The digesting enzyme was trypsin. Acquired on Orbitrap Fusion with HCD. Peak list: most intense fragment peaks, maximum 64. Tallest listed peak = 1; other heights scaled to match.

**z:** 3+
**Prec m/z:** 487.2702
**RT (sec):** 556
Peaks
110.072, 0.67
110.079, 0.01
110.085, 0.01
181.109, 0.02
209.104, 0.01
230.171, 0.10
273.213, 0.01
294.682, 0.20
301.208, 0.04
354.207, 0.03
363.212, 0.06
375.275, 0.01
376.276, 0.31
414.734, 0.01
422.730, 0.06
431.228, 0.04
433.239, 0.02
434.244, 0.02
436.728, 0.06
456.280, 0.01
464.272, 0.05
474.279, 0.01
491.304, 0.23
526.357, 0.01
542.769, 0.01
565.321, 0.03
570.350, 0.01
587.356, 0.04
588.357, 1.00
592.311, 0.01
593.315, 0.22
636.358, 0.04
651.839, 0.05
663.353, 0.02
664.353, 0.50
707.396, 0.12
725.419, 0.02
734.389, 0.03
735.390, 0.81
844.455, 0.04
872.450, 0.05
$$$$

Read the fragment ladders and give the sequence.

Precursor neutral mass is 1458.789 Da (m/z 487.2702, charge state 3+).

y series read C-terminus first; origin at water plus a proton (19.018):
y1 376.276: +357.258 = K(+229.16)
y2 491.304: +115.028 = D
y3 588.357: +97.053 = P
y4 725.419: +137.062 = H
MH+ minus the last y ion: 734.38 = a gap (residues unknown)

The b ions, taken from the N-terminus, build up from a proton (1.007):
b1 301.208: +300.201 = A with the terminal +229.16
b2 464.272: +163.064 = Y
b3 593.315: +129.043 = E
b4 664.353: +71.038 = A
b5 735.390: +71.037 = A
b6 872.450: +137.060 = H
MH+ less water exceeds the last b ion by 569.34, corresponding to a gap (residues unknown)

matched_peptide = [+229.1629]-AYEAAHPDK[+229.1629]; calculated_mass = 1458.787 Da.

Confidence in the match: firm
Peak annotations: 376.28 is y1 +K[+229.1629]; 491.30 is y2 +D; 588.36 is y3 +P; 294.68 is y3(2+); 725.42 is y4 +H; 363.21 is y4(2+); 301.21 is b1 +[+229.1629]-A; 464.27 is b2 +Y; 593.32 is b3 +E; 664.35 is b4 +A; 735.39 is b5 +A; 872.45 is b6 +H; 436.73 is b6(2+); 542.77 is b8(2+) +PD; 474.28 is y2-NH3; 570.35 is y3-H2O; 354.21 is y4-H2O(2+); 273.21 is a1; 565.32 is a3; 636.36 is a4; 707.40 is a5; 844.46 is a6; 181.11 is internal-AH-CO; 209.10 is internal-AH; 110.07 is Imm-H; 230.17 is whole tag